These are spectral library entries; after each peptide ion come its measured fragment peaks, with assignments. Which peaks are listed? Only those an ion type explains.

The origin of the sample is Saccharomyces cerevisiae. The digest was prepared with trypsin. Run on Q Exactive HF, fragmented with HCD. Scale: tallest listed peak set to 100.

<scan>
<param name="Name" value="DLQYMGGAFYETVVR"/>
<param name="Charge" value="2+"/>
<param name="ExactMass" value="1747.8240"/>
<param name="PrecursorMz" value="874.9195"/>
<data>
  <peak mz="136.075" intensity="46" ion="imm. Y"/>
  <peak mz="158.093" intensity="11" ion="y1-NH3+"/>
  <peak mz="175.119" intensity="32" ion="y1+"/>
  <peak mz="201.123" intensity="83" ion="a2+"/>
  <peak mz="229.117" intensity="64" ion="b2+"/>
  <peak mz="242.149" intensity="8" ion="internal-LQ"/>
  <peak mz="274.185" intensity="13" ion="y2+"/>
  <peak mz="292.128" intensity="12" ion="internal-QY"/>
  <peak mz="357.177" intensity="60" ion="b3+"/>
  <peak mz="474.304" intensity="22" ion="y4+"/>
  <peak mz="520.246" intensity="13" ion="b4+"/>
  <peak mz="603.346" intensity="10" ion="y5+"/>
  <peak mz="766.404" intensity="15" ion="y6+"/>
  <peak mz="913.475" intensity="17" ion="y7+"/>
  <peak mz="984.507" intensity="16" ion="y8+"/>
  <peak mz="1041.528" intensity="19" ion="y9+"/>
  <peak mz="1098.557" intensity="100" ion="y10+"/>
  <peak mz="1229.595" intensity="62" ion="y11+"/>
  <peak mz="1392.652" intensity="56" ion="y12+"/>
</data>
</scan>
How sure: 99%